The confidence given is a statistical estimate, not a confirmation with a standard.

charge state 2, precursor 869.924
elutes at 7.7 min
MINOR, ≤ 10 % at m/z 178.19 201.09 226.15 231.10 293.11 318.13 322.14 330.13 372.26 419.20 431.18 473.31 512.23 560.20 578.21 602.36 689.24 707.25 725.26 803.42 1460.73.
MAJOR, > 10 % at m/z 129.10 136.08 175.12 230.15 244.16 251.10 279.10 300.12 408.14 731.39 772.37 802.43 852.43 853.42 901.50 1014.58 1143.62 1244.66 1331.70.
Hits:
#1 DYESTEIVAEETKPK [confident, 99%]
Explained intensity: 83%; Cleavages seen: 11 of 14; Residues whose order the peaks leave open: D1-Y2, P14-K15
Annotated peaks: 129.10 -> y1-H2O; 136.08 -> Y immonium; 201.09 -> int(AE); 226.15 -> y2-H2O; 230.15 -> int(TK); 231.10 -> int(TE); 244.16 -> y2; 251.10 -> a2; 279.10 -> b2; 293.11 -> int(YE); 300.12 -> int(EST-H2O); 318.13 -> int(EST); 330.13 -> int(AEE); 372.26 -> y3; 408.14 -> b3; 431.18 -> int(AEET); 473.31 -> y4; 578.21 -> b5-H2O; 707.25 -> b6-H2O; 725.26 -> b6; 731.39 -> y6; 802.43 -> y7; 901.50 -> y8; 1014.58 -> y9; 1143.62 -> y10; 1244.66 -> y11; 1331.70 -> y12; 1460.73 -> y13

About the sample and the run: Digestion was done with trypsin. Mass spectrometer used: Orbitrap Fusion Lumos.